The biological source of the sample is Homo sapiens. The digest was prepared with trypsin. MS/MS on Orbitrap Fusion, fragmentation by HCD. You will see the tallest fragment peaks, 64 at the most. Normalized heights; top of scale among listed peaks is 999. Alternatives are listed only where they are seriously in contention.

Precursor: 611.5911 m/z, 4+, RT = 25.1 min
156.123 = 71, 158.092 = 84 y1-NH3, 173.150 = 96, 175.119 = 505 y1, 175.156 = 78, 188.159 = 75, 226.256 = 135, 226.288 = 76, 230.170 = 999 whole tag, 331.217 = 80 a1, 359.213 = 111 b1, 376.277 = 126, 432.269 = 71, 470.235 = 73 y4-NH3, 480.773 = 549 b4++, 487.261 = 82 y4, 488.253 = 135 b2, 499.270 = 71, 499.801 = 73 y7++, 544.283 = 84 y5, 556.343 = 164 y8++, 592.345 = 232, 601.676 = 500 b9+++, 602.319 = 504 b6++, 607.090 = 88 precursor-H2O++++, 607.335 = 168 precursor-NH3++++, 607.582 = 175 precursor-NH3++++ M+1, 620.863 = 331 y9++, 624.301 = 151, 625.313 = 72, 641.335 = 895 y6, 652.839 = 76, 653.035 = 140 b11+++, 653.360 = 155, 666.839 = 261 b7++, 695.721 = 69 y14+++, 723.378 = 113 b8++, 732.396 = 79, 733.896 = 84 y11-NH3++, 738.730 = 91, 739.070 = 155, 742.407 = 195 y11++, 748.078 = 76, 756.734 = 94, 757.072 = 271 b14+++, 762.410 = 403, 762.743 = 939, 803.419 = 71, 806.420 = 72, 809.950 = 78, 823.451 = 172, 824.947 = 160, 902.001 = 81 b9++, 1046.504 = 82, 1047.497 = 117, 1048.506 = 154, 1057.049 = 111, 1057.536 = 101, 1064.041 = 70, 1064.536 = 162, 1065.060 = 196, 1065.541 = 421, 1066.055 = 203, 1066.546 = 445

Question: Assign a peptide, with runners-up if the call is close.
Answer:
1. (+229.16)-EEK(+229.16)DQDELK(+229.16)PGPTNR (almost certain)

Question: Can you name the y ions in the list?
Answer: y1, y4, y5, y6, y7, y8, y9, y11 and y14.

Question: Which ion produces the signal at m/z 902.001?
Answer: The ion b9++ accounts for m/z 902.001: the first 9 residues (EEKDQDELK), charge 2+.